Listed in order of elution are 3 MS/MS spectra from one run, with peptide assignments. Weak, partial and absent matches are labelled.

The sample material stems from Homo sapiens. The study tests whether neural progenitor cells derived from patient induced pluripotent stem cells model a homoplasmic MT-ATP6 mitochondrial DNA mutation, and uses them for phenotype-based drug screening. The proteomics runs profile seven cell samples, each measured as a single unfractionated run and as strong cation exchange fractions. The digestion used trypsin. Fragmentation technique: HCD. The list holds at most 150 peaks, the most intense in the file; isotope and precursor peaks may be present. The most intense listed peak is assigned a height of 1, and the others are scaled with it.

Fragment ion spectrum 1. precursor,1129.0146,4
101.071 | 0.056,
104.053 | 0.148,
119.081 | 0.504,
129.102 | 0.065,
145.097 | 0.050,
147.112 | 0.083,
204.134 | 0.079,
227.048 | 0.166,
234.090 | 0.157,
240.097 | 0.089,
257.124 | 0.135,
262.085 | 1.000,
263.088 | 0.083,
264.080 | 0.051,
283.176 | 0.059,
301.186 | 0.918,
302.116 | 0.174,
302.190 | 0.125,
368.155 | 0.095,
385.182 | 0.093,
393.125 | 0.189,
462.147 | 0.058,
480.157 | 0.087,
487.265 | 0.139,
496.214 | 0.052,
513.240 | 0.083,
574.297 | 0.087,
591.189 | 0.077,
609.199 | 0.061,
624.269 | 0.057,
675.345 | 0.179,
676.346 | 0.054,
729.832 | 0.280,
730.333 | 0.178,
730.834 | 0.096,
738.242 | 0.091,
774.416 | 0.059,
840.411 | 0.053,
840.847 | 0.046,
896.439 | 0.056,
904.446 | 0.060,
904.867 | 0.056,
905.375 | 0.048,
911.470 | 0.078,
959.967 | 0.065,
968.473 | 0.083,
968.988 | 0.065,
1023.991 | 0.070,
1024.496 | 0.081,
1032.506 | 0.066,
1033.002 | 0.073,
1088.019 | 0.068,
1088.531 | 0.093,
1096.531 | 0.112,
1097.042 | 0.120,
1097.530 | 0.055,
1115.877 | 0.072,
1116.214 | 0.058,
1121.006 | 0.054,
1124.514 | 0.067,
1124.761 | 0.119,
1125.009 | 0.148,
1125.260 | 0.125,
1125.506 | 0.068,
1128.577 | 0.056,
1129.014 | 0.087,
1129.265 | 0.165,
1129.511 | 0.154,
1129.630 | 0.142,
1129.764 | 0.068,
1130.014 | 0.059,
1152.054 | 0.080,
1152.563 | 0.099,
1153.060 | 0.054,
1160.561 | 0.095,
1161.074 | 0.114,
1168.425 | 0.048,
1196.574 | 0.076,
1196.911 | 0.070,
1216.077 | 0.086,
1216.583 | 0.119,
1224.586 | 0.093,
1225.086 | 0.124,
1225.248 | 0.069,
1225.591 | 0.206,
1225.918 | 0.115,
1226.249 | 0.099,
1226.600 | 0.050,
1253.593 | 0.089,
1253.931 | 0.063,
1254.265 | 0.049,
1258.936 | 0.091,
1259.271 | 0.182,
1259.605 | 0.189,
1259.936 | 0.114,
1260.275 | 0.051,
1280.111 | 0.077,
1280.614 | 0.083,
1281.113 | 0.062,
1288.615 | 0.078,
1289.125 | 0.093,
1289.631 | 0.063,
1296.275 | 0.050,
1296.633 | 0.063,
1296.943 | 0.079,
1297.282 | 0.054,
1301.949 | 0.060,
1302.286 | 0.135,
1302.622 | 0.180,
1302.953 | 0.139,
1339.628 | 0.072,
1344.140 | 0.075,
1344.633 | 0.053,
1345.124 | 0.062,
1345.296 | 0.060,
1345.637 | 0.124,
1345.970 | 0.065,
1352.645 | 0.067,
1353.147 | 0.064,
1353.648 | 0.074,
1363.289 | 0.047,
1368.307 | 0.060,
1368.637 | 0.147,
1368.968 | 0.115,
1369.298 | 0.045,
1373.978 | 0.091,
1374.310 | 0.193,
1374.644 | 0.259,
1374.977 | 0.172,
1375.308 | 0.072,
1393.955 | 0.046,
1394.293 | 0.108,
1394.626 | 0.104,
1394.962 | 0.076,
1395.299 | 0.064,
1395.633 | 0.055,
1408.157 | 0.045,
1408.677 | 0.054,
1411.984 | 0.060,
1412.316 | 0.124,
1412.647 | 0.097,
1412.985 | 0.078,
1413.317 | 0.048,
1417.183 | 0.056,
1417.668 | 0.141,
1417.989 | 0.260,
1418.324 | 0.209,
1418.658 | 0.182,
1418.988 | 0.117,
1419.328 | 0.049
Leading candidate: TC(+57.02)MSEETSNQKQQQQQQQQQQQQQQQQQQHVTSWPGK selected as M+1
Chance of being right: 0.70
Ion assignments: 101.071 imm(Q); 104.053 imm(M); 129.102 y1-H2O; 147.112 y1; 204.134 y2; 234.090 a2; 257.124 QQ internal; 262.085 b2; 263.088 b2 isotope; 283.176 y3-H2O; 301.186 y3; 302.190 y3 isotope; 385.182 QQQ internal; 393.125 b3; 462.147 b4-H2O; 480.157 b4; 487.265 y4; 513.240 QQQQ internal; 574.297 y5; 591.189 b5-H2O; 609.199 b5; 675.345 y6; 676.346 y6 isotope; 738.242 b6; 774.416 y7; 840.411 y14^2; 840.847 b14^2; 904.446 y15^2; 911.470 y8; 959.967 y16-NH3^2; 968.473 y16^2; 1023.991 y17-NH3^2; 1024.496 y17-NH3^2 isotope; 1032.506 y17^2; 1033.002 y17^2 isotope; 1088.019 y18-NH3^2; 1096.531 y18^2; 1097.042 y18^2 isotope; 1124.514 parent-NH3^4; 1124.761 parent-NH3^4 isotope; 1125.009 parent-NH3^4 2nd isotope; 1125.260 parent-NH3^4 3rd isotope; 1152.054 y19-NH3^2; 1152.563 y19-NH3^2 isotope; 1153.060 y19-NH3^2 2nd isotope; 1160.561 y19^2; 1168.425 b10; 1216.077 y20-NH3^2; 1216.583 y20-NH3^2 isotope; 1224.586 y20^2; 1225.086 y20^2 isotope; 1225.248 y30^3; 1225.591 y30^3 isotope; 1225.918 y30^3 2nd isotope; 1226.249 y30^3 3rd isotope; 1258.936 y31^3; 1259.271 y31^3 isotope; 1259.605 y31^3 2nd isotope; 1259.936 y31^3 3rd isotope; 1280.111 y21-NH3^2; 1280.614 y21-NH3^2 isotope; 1281.113 y21-NH3^2 2nd isotope; 1288.615 y21^2; 1289.125 y21^2 isotope; 1289.631 y21^2 2nd isotope; 1301.949 y32^3; 1302.286 y32^3 isotope; 1302.622 y32^3 2nd isotope; 1302.953 y32^3 3rd isotope; 1344.140 y22-NH3^2; 1344.633 y22-NH3^2 isotope; 1345.124 y22-NH3^2 2nd isotope; 1345.637 y22-NH3^2 3rd isotope; 1352.645 y22^2; 1353.147 y22^2 isotope; 1353.648 y22^2 2nd isotope; 1373.978 y34^3; 1374.310 y34^3 isotope; 1374.644 y34^3 2nd isotope; 1374.977 y34^3 3rd isotope; 1408.157 y23-NH3^2

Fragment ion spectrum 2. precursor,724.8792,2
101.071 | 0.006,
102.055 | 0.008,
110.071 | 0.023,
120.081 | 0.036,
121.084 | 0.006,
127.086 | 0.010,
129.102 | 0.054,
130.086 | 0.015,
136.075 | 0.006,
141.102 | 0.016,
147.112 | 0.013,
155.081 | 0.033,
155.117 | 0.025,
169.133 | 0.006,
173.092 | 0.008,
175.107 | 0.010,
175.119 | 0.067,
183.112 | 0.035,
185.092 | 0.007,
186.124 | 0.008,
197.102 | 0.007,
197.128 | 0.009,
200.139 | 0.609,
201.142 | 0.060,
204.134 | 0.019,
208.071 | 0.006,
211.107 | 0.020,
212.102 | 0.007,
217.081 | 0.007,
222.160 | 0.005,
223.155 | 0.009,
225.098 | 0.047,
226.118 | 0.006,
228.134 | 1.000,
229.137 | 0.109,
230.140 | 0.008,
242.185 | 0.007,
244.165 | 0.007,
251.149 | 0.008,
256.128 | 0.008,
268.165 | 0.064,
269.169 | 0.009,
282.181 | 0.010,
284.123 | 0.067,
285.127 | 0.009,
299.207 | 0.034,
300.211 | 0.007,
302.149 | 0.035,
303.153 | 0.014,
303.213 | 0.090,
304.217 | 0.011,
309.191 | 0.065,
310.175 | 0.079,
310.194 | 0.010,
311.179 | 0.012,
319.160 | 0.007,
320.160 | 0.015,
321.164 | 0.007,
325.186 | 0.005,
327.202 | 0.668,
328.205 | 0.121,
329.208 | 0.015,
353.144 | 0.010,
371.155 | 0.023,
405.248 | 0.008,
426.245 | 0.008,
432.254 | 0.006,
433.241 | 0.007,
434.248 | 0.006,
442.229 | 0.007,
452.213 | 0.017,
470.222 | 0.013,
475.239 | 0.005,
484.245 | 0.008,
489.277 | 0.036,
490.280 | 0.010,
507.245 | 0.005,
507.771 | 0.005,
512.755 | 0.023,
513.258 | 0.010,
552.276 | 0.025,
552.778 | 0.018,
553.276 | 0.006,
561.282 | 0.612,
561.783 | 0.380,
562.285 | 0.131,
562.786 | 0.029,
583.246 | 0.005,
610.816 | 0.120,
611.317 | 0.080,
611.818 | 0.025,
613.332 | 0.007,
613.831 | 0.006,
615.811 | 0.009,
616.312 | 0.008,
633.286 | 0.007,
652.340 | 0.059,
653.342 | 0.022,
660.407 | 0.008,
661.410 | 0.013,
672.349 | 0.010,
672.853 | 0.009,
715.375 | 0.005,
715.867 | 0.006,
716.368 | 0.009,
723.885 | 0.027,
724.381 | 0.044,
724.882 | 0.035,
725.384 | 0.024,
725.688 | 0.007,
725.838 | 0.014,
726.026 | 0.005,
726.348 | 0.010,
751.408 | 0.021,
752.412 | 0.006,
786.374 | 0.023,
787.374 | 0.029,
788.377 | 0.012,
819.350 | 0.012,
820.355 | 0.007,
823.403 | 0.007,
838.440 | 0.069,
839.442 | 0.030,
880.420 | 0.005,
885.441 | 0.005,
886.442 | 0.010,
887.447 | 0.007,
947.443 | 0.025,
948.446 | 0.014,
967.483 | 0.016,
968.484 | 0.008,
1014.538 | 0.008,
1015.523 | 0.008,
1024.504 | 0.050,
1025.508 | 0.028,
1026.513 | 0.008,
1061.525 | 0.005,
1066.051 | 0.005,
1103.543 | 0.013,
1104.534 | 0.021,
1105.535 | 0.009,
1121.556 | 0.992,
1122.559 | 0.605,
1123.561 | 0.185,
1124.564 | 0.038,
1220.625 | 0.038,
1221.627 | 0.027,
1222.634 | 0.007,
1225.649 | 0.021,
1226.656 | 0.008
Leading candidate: NLVPGESVYGEKR selected as M+1
Chance of being right: 0.90
Ion assignments: 102.055 imm(E); 127.086 PG-CO internal; 136.075 imm(Y); 155.081 PG internal; 169.133 VP-CO internal; 175.119 y1; 197.128 VP internal; 200.139 a2; 201.142 a2 isotope; 211.107 b2-NH3; 217.081 ES internal; 228.134 b2; 229.137 b2 isotope; 230.140 b2 2nd isotope; 284.123 PGE internal; 285.127 PGE internal isotope; 299.207 a3; 300.211 a3 isotope; 303.213 y2; 304.217 y2 isotope; 309.191 b3-H2O; 310.175 b3-NH3; 310.194 b3-H2O isotope; 311.179 b3-NH3 isotope; 320.160 VYG internal; 321.164 VYG internal isotope; 327.202 b3; 328.205 b3 isotope; 329.208 b3 2nd isotope; 371.155 PGES internal; 432.254 y3; 470.222 PGESV internal; 475.239 y8-H2O^2; 484.245 y8^2; 489.277 y4; 490.280 y4 isotope; 512.755 y9^2; 513.258 y9^2 isotope; 552.276 y10-H2O^2; 552.778 y10-H2O^2 isotope; 553.276 y10-H2O^2 2nd isotope; 561.282 y10^2; 561.783 y10^2 isotope; 562.285 y10^2 2nd isotope; 562.786 y10^2 3rd isotope; 610.816 y11^2; 611.317 y11^2 isotope; 611.818 y11^2 2nd isotope; 633.286 PGESVY internal; 652.340 y5; 653.342 y5 isotope; 715.375 parent-H2O^2; 715.867 parent-NH3^2; 716.368 parent-NH3^2 isotope; 724.381 parent^2; 724.882 parent^2 isotope; 725.384 parent^2 2nd isotope; 751.408 y6; 752.412 y6 isotope; 838.440 y7; 839.442 y7 isotope; 967.483 y8; 968.484 y8 isotope; 1024.504 y9; 1025.508 y9 isotope; 1026.513 y9 2nd isotope; 1103.543 y10-H2O; 1104.534 y10-NH3; 1105.535 y10-NH3 isotope; 1121.556 y10; 1122.559 y10 isotope; 1123.561 y10 2nd isotope; 1124.564 y10 3rd isotope; 1220.625 y11; 1221.627 y11 isotope; 1222.634 y11 2nd isotope

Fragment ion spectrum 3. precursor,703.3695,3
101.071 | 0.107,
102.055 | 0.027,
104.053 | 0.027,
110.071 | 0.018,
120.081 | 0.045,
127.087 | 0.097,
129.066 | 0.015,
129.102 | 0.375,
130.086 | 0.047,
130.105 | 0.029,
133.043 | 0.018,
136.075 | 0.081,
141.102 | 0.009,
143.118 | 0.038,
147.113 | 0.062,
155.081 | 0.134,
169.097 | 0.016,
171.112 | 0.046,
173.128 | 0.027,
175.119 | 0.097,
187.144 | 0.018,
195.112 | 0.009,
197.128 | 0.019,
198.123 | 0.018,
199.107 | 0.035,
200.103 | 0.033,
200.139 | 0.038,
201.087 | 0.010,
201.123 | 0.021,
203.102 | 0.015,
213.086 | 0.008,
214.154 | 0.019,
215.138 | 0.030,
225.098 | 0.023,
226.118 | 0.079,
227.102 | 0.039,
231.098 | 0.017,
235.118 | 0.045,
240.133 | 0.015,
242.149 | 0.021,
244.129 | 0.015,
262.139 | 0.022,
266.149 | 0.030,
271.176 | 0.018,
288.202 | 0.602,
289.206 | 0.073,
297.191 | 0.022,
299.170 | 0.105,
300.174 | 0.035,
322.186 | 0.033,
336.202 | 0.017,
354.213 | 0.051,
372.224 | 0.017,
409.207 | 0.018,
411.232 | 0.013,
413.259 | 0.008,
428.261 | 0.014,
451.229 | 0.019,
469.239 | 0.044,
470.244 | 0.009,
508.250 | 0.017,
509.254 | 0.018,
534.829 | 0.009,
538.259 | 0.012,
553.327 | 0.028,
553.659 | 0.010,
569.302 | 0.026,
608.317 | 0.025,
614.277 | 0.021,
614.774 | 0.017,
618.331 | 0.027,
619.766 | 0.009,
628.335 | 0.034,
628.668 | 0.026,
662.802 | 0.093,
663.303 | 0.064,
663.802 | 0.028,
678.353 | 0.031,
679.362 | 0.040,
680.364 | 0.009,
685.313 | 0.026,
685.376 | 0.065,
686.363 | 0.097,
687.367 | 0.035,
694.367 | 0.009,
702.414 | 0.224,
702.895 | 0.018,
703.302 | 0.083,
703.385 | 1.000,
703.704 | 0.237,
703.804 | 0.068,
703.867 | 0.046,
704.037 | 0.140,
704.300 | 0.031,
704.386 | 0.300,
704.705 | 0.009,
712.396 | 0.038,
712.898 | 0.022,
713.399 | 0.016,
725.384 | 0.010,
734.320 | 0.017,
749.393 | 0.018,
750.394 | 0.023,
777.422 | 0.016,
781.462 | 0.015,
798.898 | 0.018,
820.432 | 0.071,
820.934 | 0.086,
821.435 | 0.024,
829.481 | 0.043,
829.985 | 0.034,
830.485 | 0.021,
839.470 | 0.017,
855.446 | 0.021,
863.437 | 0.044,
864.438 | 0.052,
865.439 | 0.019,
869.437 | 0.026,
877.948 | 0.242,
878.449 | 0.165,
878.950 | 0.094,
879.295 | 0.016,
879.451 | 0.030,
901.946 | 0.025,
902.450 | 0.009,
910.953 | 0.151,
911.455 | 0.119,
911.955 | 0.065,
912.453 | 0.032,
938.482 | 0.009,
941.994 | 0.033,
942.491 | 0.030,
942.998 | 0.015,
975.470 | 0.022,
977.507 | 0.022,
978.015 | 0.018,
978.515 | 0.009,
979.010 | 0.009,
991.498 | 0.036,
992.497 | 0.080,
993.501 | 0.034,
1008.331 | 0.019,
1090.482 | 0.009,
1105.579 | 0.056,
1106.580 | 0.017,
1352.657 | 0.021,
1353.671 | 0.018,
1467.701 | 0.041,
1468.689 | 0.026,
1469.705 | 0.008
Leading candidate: GPAKN(+0.98)SEPEEVIPSRLDIR
Chance of being right: 0.90
Ion assignments: 102.055 imm(E); 127.087 a2; 155.081 b2; 169.097 b4-NH3^2; 175.119 y1; 198.123 a3; 226.118 b3; 271.176 y2-NH3; 288.202 y2; 289.206 y2 isotope; 297.191 PAK internal; 336.202 b4-H2O; 354.213 b4; 451.229 b5-H2O; 469.239 b5; 470.244 b5 isotope; 534.829 y9^2; 538.259 b6-H2O; 569.302 PSRLD internal; 628.335 y16^3; 628.668 y16^3 isotope; 685.313 b7; 712.396 y12^2; 712.898 y12^2 isotope; 713.399 y12^2 2nd isotope; 820.432 y14^2; 820.934 y14^2 isotope; 821.435 y14^2 2nd isotope; 839.470 y7-NH3; 869.437 y15-NH3^2; 877.948 y15^2; 878.449 y15^2 isotope; 878.950 y15^2 2nd isotope; 879.451 y15^2 3rd isotope; 901.946 b17-H2O^2; 902.450 b17-H2O^2 isotope; 910.953 b17^2; 911.455 b17^2 isotope; 911.955 b17^2 2nd isotope; 912.453 b17^2 3rd isotope; 941.994 y16^2; 942.491 y16^2 isotope; 942.998 y16^2 2nd isotope; 977.507 y17^2; 978.015 y17^2 isotope; 978.515 y17^2 2nd isotope; 979.010 y17^2 3rd isotope